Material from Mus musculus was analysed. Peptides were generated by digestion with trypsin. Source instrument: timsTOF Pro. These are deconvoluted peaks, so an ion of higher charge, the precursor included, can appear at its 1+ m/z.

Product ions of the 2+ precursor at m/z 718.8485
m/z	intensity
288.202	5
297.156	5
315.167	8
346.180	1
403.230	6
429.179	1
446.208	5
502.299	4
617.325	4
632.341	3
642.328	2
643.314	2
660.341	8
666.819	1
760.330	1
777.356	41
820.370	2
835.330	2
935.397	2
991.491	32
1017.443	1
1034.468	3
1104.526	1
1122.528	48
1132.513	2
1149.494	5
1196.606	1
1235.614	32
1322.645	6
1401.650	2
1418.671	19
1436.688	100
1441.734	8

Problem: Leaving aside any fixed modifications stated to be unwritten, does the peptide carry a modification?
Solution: Affirmative: hydroxyisobutyrylation on K5 and carbamidomethylation on C6.

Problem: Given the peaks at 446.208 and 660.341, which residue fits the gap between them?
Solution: Delta = 214.133; match: lysine (K) with hydroxyisobutyrylation (residue mass 214.132).

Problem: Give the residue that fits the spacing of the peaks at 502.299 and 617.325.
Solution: Gap: 115.026 | Match: aspartate (D) | Residue mass: 115.027

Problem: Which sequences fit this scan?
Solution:
1. NSIMK[hydroxyisobutyryl]C[Carbamidomethyl]DVDIR 90%

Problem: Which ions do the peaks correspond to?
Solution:
- 1436.688: p
- 1122.528: y8
- 777.356: y6
- 991.491: y7
- 1235.614: y9
- 315.167: b3
- 660.341: b5
- 1322.645: y10
- 403.230: y3
- 446.208: b4
- 1149.494: b9
- 288.202: y2
- 297.156: b3-H2O
- 617.325: y5
- 502.299: y4
- 1034.468: b8
- 632.341: a5
- 642.328: b5-H2O
- 820.370: b6
- 935.397: b7
- 643.314: b5-NH3
- 760.330: y6-NH3
- 1104.526: y8-H2O
- 429.179: b4-NH3
- 346.180: internal MK[hydroxyisobutyryl]
- 1017.443: b8-NH3